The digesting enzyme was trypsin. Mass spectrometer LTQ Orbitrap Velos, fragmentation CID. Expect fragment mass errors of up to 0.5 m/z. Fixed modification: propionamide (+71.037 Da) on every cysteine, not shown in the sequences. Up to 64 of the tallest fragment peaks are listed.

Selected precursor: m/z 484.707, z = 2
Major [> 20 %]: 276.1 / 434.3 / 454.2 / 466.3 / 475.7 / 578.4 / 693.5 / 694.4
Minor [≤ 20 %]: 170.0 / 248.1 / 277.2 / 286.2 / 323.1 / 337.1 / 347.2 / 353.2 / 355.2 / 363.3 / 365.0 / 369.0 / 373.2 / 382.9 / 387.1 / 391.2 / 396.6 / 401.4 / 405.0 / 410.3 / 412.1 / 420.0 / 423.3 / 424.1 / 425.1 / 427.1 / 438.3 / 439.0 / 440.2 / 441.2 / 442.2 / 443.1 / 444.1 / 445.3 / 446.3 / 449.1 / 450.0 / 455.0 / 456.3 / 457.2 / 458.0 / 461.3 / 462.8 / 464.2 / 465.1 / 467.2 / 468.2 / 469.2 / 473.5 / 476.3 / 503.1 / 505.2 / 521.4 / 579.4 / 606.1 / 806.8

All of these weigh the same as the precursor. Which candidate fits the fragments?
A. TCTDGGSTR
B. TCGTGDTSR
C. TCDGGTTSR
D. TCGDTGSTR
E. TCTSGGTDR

The peptide is TCDGGTTSR (C). Matched ions (b and y): 7 for A, 6 for B, 11 for C, 8 for D and 9 for E.

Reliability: confident
Fragment ions: 693.5 -> y7, 578.4 -> y6, 694.4 -> y7 isotope, 475.7 -> p-H2O 2+, 434.3 -> y8 2+, 276.1 -> b2, 248.1 -> a2, 391.2 -> b3, 579.4 -> y6 isotope, 521.4 -> y5, 373.2 -> b3-H2O, 505.2 -> b5